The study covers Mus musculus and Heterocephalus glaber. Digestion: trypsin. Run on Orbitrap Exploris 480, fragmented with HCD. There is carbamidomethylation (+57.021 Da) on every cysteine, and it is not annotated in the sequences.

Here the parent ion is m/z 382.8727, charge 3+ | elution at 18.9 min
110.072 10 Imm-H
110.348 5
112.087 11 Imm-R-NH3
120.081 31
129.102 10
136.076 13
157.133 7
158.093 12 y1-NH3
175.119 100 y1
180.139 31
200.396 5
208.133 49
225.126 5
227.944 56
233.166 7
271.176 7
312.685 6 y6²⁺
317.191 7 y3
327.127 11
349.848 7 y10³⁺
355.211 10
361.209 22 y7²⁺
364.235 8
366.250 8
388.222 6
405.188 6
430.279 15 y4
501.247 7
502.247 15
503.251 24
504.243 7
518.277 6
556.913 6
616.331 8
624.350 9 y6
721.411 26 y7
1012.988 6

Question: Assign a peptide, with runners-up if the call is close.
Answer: VPNDPGHLAAR
Posterior probability: 99%